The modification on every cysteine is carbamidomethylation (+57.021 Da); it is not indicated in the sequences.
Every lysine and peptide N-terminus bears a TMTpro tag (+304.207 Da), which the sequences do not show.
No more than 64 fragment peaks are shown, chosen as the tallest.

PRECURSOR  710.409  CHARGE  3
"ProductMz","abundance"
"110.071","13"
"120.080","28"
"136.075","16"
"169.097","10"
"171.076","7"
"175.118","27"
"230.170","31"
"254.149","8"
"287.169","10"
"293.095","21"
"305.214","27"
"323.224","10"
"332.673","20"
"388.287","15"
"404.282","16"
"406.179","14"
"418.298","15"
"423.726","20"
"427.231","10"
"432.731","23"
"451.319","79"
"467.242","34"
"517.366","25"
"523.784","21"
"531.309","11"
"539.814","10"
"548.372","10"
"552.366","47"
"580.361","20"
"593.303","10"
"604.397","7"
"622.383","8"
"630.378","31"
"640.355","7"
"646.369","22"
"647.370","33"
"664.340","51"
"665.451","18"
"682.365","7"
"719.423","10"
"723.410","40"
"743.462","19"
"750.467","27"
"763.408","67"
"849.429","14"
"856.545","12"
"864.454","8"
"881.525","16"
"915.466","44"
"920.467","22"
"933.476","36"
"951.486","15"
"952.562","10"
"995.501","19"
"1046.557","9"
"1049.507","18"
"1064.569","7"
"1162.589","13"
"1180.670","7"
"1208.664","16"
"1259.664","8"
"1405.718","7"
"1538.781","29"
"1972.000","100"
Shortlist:
- AGCAVTSLLASELTK (confidence 99%)
Chemical formula: C80[13C]14H163N19[15N]4O29S
Monoisotopic mass: 2128.2059 Da
Bonds covered: 11 of 14
Source protein: Protein diaphanous homolog 1 (Diaph1, O08808)
Position in protein: 1208-1222
Species: Mus musculus
Residues whose order the peaks leave open: A1-C3, S11-E12
Annotated peaks: 305.214 = cleaved tag, 451.319 = y1, 552.366 = y2, 593.303 = b3, 664.340 = b4, 665.451 = y3, 763.408 = b5, 864.454 = b6, 881.525 = y5, 933.476 = b7-H2O, 951.486 = b7, 952.562 = y6, 1046.557 = b8-H2O, 1064.569 = b8

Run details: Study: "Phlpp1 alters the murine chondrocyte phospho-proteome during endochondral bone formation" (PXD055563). The material is from Mus musculus. Sample conditions: material: chondrocytes; extract: total protein (unenriched); fraction: 02. Cleaved with trypsin. Mass spectrometer used: Orbitrap Fusion Lumos.